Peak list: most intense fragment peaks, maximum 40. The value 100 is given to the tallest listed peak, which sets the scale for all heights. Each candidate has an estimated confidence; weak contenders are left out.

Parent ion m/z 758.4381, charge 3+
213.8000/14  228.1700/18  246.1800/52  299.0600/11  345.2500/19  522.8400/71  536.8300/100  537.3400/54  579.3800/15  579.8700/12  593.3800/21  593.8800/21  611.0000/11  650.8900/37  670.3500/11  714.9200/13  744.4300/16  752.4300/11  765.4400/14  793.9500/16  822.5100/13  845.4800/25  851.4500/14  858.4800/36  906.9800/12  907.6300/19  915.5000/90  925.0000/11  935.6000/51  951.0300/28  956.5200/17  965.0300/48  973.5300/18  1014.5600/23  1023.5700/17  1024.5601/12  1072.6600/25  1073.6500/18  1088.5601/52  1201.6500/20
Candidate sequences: {"VKLERPVIHIDQTGENVVVK": "99%"}
Molecular formula: C101H173N29O30
Mass error: +0.9 ppm
Share of listed intensity explained: 72%
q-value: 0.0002
From protein: Amine oxidase [flavin-containing] B (Maob, P19643)
Position in protein: 229-248
Taxon: Rattus norvegicus
Observed mass: 2272.292 Da
Matched peaks:
213.8000/14(?)  228.1700/18(b(2))  246.1800/52(y(2))  299.0600/11(?)  345.2500/19(y(3))  522.8400/71(?)  536.8300/100(b(9)²⁺)  537.3400/54(?)  579.3800/15(?)  579.8700/12(?)  593.3800/21(b(10)²⁺)  593.8800/21(b(10)²⁺ iso1)  611.0000/11(?)  650.8900/37(b(11)²⁺)  670.3500/11(?)  714.9200/13(b(12)²⁺)  744.4300/16(y(7))  752.4300/11(precursor-H2O³⁺)  765.4400/14(b(13)²⁺)  793.9500/16(b(14)²⁺)  822.5100/13(b(7))  845.4800/25(y(8))  851.4500/14(?)  858.4800/36(b(15)²⁺)  906.9800/12(b(16)-NH3²⁺)  907.6300/19(?)  915.5000/90(b(16)²⁺)  925.0000/11(?)  935.6000/51(b(8))  951.0300/28(?)  956.5200/17(y(9)-NH3)  965.0300/48(b(17)²⁺)  973.5300/18(y(9))  1014.5600/23(b(18)²⁺)  1023.5700/17(y(18)²⁺)  1024.5601/12(?)  1072.6600/25(b(9))  1073.6500/18(?)  1088.5601/52(y(10))  1201.6500/20(y(11))

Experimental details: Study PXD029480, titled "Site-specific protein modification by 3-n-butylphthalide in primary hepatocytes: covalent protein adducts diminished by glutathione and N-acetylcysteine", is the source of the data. The sample was sourced from Rattus norvegicus. Digest: trypsin. MS/MS acquired on Q Exactive HF-X.